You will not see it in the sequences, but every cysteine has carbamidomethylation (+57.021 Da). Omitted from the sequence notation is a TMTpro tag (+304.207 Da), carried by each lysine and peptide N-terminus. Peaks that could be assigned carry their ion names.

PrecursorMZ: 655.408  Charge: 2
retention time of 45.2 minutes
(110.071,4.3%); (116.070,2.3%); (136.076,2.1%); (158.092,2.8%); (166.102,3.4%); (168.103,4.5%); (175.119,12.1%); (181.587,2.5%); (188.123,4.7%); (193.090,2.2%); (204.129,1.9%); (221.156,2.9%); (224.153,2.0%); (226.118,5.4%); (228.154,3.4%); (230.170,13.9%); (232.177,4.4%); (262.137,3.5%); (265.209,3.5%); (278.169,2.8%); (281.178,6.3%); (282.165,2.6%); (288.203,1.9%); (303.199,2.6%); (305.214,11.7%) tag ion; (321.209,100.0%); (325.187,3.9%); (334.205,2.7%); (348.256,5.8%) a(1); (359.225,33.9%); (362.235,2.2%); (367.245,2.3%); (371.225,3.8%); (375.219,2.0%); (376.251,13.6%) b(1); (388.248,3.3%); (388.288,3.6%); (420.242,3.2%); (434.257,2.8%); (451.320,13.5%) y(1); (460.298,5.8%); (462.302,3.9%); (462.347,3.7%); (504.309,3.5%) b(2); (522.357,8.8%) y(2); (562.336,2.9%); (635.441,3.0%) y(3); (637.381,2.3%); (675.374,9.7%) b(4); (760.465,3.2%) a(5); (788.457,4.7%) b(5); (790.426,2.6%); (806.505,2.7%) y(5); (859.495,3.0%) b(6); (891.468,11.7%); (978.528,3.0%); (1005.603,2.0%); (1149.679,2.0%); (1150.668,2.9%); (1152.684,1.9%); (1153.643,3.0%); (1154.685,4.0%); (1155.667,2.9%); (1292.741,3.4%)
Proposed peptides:
#1 AQGNLAK [0.99]
Molecular formula: C45[13C]14H102N12[15N]4O16 | Monoisotopic mass: 1308.8011 Da | Intensity explained: 21% | Cleavages seen: 5 of 6 | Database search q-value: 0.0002 | Taxon: Mus musculus | Measured neutral mass: 1308.801 Da

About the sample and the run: The sample is from Mus musculus. Conditions of this sample: material: chondrocytes; extract: total protein (unenriched); fraction: 08. Digestion enzyme: trypsin. The measurements were made on Orbitrap Fusion Lumos.